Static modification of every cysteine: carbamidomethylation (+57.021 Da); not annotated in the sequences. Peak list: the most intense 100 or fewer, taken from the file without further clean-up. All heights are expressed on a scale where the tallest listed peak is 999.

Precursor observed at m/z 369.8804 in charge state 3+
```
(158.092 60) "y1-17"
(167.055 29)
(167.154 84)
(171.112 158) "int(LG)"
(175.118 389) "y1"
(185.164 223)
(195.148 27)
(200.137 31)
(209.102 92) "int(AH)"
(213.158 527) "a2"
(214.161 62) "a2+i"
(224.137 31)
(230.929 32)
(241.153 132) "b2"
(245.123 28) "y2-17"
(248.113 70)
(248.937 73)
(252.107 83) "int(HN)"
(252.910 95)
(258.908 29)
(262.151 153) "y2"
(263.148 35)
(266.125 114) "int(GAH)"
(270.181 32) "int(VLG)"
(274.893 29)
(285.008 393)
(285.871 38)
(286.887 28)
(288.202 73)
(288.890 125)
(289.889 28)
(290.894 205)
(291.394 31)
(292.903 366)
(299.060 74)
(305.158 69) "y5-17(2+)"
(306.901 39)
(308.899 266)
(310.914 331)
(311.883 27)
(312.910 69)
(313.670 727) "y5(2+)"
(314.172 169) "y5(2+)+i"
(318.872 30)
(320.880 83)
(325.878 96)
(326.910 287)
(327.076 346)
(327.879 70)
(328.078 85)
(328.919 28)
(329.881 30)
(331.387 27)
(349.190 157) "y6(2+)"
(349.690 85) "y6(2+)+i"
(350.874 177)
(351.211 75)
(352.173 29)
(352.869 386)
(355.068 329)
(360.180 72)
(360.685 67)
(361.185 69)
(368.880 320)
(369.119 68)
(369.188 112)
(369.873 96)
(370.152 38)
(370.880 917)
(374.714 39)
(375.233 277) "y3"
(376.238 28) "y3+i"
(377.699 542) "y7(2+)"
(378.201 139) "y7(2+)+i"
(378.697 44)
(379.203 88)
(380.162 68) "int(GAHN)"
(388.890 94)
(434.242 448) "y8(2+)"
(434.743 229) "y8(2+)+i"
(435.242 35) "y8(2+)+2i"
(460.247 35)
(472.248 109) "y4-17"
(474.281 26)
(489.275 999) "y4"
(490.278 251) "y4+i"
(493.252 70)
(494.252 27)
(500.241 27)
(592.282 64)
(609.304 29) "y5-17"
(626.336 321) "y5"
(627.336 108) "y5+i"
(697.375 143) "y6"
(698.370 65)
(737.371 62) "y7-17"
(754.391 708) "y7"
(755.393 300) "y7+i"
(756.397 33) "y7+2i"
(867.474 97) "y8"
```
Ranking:
1) (+42.01)-VVLGAHNLSR, secure, 99%
Formula: C48H82N16O14
Precursor error: -0.2 ppm
Share of listed intensity explained: 52%
Cleavages seen: 8 of 9
Source protein: Neutrophil elastase (ELANE, P08246)
Location: 82-91
Neutral mass: 1106.619 Da
Order not shown by the fragments: V1-V2

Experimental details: Taxon: Homo sapiens. Conditions of this sample: material: monocyte culture supernatant (secretome); method: SDS-PAGE in-gel digest, nanoLC-MS/MS Q Exactive HCD, label-free. Protease used: trypsin. The spectra were recorded with HCD fragmentation.